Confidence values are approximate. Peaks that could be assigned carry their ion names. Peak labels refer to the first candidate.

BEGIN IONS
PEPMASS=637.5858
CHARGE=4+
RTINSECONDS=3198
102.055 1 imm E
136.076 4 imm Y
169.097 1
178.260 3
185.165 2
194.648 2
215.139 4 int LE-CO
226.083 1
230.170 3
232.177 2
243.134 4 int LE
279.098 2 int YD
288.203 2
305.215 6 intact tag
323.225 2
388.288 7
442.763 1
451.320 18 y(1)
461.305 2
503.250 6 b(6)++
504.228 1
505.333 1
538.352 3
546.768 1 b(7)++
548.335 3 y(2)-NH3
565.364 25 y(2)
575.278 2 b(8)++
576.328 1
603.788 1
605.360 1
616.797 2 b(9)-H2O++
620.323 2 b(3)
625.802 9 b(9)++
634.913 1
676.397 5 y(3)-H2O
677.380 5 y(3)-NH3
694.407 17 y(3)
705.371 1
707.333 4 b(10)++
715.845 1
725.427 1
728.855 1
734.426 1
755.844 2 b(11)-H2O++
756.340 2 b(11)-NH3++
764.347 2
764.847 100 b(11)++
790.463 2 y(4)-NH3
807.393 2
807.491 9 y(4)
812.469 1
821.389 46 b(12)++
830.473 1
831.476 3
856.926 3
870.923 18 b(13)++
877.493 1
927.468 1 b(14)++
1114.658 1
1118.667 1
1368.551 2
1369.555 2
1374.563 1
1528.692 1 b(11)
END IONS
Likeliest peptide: [+304.2071]-EADRNDSGTYDLVLENK[+304.2071] 0.99
Mods: a TMTpro tag on the N-terminus and a TMTpro tag on K17; Calculated monoisotopic mass: 2546.3110 Da; Share of listed intensity explained: 83%; Bonds covered: 12 of 16; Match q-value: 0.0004; Taxon: Mus musculus; Residues whose order the peaks leave open: E1-D3, R4-D6

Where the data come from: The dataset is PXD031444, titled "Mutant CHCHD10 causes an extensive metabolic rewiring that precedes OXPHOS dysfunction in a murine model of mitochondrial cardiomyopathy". Organism of origin: Mus musculus. Sample conditions: material: heart. Enzymatic digestion was performed using trypsin. The spectra come from Orbitrap Fusion Lumos, and fragmentation was by HCD.